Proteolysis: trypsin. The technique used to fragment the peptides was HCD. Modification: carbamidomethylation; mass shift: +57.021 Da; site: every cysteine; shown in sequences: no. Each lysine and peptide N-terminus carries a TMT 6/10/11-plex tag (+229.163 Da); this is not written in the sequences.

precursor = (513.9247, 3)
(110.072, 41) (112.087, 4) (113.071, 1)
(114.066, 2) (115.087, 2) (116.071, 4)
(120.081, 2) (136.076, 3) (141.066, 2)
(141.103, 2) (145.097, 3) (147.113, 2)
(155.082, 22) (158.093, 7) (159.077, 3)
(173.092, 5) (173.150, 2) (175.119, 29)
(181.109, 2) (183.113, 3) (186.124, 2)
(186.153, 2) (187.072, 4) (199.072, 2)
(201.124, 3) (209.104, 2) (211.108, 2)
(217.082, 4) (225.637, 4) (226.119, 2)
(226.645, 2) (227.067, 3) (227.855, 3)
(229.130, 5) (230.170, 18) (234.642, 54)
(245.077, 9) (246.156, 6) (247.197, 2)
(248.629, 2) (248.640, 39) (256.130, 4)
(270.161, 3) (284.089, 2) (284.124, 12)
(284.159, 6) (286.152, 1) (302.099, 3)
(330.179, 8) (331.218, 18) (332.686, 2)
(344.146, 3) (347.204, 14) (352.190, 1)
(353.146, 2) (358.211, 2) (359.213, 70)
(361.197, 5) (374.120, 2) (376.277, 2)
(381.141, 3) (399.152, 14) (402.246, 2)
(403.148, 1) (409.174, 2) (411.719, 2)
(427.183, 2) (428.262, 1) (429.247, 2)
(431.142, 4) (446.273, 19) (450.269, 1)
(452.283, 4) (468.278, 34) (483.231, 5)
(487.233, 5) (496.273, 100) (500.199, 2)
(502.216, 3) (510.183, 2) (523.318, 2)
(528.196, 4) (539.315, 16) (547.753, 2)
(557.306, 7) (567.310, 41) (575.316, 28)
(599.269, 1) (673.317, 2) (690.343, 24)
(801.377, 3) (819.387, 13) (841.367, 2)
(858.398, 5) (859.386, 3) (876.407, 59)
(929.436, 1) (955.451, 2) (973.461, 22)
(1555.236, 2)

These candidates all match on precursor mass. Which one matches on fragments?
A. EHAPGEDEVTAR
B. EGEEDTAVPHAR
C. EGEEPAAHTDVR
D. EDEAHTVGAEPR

A: EHAPGEDEVTAR.

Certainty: firm, 99%
Annotation: 175.119 y_1, 246.156 y_2, 347.204 y_3, 446.273 y_4, 575.316 y_5, 690.343 y_6, 819.387 y_7, 876.407 y_8, 973.461 y_9, 487.233 y_9^2+, 359.213 b_1, 496.273 b_2, 248.640 b_2^2+, 567.310 b_3, 284.159 b_3^2+, 332.686 b_4^2+, 361.197 b_5^2+, 483.231 b_7^2+, 547.753 b_8^2+, 158.093 y_1-17, 229.130 y_2-17, 330.179 y_3-17, 428.262 y_4-18, 429.247 y_4-17, 557.306 y_5-18, 673.317 y_6-17, 801.377 y_7-18, 858.398 y_8-18, 859.386 y_8-17, 955.451 y_9-18, 352.190 b_5-18^2+, 331.218 a_1, 468.278 a_2, 539.315 a_3, 145.097 internal TA-28, 155.082 internal PG, 159.077 internal GE-28, 173.092 internal TA, 181.109 internal HA-28, 183.113 internal VT-18, 187.072 internal GE, 201.124 internal VT, 209.104 internal HA, 217.082 internal ED-28, 226.119 internal APG, 227.067 internal ED-18, 245.077 internal ED, 284.089 internal GED-18, 284.124 internal PGE, 302.099 internal GED, 344.146 internal DEV, 374.120 internal EDE, 399.152 internal PGED, 431.142 internal GEDE, 528.196 internal PGEDE, 110.072 imm H, 112.087 imm R-17, 230.170 tag ion